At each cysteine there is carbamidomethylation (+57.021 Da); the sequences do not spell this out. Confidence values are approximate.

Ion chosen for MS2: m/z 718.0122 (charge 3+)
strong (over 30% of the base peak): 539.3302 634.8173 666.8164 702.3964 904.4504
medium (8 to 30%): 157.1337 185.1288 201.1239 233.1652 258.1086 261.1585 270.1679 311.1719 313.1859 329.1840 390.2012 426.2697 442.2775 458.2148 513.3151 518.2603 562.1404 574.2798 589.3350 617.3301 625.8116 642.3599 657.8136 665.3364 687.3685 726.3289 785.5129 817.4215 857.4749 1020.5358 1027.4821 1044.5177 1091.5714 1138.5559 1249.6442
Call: VPGKPM[+15.9949]CVESFSDYPPLGR, fairly high
PTMs: oxidation on M6; Calculated mass: 2151.0129 Da; Precursor error: +0.9 ppm; Bonds covered: 6 of 18; Precursor neutral mass: 2151.015 Da; Order taken from the database: V1-E9, S10-F11, P16-R19
Assigned peaks: 539.3302 is y5, 702.3964 is y6, 904.4504 is y8, 442.2775 is y4, 270.1679 is y5++, 817.4215 is y7, 1138.5559 is y10

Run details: The specimen is from Homo sapiens. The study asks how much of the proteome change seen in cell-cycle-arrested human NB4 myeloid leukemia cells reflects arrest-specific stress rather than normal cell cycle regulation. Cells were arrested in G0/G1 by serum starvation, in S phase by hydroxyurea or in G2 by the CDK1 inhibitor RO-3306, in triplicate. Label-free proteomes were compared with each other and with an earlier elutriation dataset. Conditions of this sample: strain: NB4; material: cells; medium: RPMI-1640; method: label-free nanoLC-MS/MS, Q Exactive, Top10 HCD. The method of fragmentation was HCD.